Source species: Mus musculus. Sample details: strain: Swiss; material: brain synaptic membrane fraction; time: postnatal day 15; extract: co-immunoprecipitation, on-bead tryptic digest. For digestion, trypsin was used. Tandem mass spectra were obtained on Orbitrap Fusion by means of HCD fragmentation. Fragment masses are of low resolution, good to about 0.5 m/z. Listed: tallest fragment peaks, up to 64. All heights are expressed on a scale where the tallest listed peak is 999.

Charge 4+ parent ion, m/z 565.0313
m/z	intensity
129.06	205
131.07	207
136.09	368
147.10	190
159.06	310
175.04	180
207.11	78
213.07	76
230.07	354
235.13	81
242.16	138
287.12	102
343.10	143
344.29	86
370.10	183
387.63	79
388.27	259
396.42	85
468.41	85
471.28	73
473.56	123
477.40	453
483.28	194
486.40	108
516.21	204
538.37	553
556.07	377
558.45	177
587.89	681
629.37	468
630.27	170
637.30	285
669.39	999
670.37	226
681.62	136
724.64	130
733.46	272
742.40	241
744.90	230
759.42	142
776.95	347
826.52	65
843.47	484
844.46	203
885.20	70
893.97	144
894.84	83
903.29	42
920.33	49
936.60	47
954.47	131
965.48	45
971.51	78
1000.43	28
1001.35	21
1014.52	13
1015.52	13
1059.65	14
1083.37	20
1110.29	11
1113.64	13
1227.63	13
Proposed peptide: TQLQSFSQYVENRPEM(ox)KR (prob. 0.99)
Formula: C96H153N29O32S | Precursor error: +0.2 ppm | Share of listed intensity explained: 40% | Protein: EH domain-binding protein 1 (Ehbp1, Q69ZW3) | Observed mass: 2256.096 Da | Order not fixed by the main ion series: T1-Q2, E11-K17
Assigned peaks: imm(Y) = 136.09; y1 = 175.04; b2-NH3 = 213.07; b2 = 230.07; b3 = 343.10; b4 = 471.28; y8^2+ = 538.37; b5 = 558.45; y9^2+ = 587.89; y10^2+ = 669.39; y11^2+ = 733.46; y12^2+ = 776.95; y14-H2O^2+ = 885.20; y14^2+ = 893.97; b8-NH3 = 903.29; b8 = 920.33; b9 = 1083.37